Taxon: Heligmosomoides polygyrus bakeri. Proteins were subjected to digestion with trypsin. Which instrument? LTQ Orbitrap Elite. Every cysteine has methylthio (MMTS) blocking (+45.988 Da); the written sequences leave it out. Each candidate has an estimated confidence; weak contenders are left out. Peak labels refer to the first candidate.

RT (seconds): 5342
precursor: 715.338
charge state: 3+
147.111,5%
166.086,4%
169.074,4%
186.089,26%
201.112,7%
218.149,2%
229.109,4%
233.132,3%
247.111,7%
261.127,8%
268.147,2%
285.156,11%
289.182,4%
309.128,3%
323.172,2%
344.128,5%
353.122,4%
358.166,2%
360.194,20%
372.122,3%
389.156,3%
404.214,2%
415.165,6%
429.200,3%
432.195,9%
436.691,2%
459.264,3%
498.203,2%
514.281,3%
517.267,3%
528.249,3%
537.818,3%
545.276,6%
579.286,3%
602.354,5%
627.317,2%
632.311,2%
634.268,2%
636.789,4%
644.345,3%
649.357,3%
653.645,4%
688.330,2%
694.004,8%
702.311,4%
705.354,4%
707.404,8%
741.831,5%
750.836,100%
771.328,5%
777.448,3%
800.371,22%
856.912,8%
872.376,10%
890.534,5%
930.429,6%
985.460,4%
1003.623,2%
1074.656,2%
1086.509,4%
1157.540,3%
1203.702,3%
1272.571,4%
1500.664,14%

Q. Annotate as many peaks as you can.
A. y(1)+ = 147.111, b(2)+ = 186.089, y(2)+ = 218.149, internal M[+15.9949]L-CO = 233.132, internal VM[+15.9949] = 247.111, internal M[+15.9949]L = 261.127, b(3)+ = 285.156, y(6)-NH3++ = 309.128, internal PMD = 344.128, internal VM[+15.9949]L = 360.194, y(4)+ = 404.214, b(4)-NH3+ = 415.165, b(4)+ = 432.195, y(8)++ = 436.691, internal VM[+15.9949]LV = 459.264, b(5)-NH3+ = 528.249, b(5)+ = 545.276, b(6)-NH3+ = 627.317, y(6)+ = 634.268, y(12)++ = 636.789, b(6)+ = 644.345, y(18)+++ = 653.645, precursor-CH4SO+++ = 694.004, y(13)++ = 702.311, y(14)-H2O++ = 741.831, y(14)++ = 750.836, y(7)+ = 771.328, y(15)++ = 800.371, y(16)++ = 856.912, y(8)+ = 872.376, y(17)++ = 930.429, y(9)+ = 985.460, y(10)+ = 1086.509, y(11)+ = 1157.540, y(12)+ = 1272.571, y(14)+ = 1500.664

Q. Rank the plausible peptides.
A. ANVM[+15.9949]LVPMDATITHDDDAAK, probability 99%